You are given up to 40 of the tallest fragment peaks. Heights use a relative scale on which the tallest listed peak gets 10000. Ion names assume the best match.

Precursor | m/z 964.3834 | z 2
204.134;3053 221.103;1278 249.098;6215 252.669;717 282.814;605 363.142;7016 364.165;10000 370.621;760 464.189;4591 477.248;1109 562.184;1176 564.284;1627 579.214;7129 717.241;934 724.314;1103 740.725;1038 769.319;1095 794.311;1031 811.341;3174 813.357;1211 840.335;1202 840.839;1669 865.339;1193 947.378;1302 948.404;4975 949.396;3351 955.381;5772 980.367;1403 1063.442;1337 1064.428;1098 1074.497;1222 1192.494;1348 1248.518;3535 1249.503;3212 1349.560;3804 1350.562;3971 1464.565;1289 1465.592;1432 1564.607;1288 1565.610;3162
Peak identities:
mz,ion
204.13,y2 +GK
364.17,y3 +C[+57.0215]
477.25,y4 +I
564.28,y5 +S
724.31,y6 +C[+57.0215]
811.34,y7 +S
948.40,y8 +H
1063.44,y9 +D
1248.52,y12 +GGA
1349.56,y13 +T
1464.57,y14 +D
1565.61,y15 +T
840.34,y16²⁺ +N
249.10,b2 +[-17.0265]-QH
363.14,b3 +N
464.19,b4 +T
579.21,b5 +D
794.31,b8 +TGG
865.34,b9 +A
980.37,b10 +D
1564.61,b15
562.18,b5-NH3
221.10,a2
955.38,prec-H2O²⁺
840.84,y16²⁺ 13C
1350.56,y13 13C
Top hit: [-17.0265]-QHNTDTGGADHSC[+57.0215]SIC[+57.0215]GK
Est. probability: 0.99
Mods: cyclisation to pyroglutamate on the N-terminus, carbamidomethylation on C13 and carbamidomethylation on C16
Chemical formula: C74H114N26O31S2
Theoretical neutral mass: 1926.7585 Da
Precursor mass error: -3.2 ppm
Residues whose order the peaks leave open: Q1-H2, G17-K18

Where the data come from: Derived from Homo sapiens. Sample conditions: run type: fraction series; strain: Hep3B; material: cells; health: hepatocellular carcinoma; method: Q Exactive, data-dependent LC-MS/MS; fraction: fraction 17. Fragmentation used: HCD.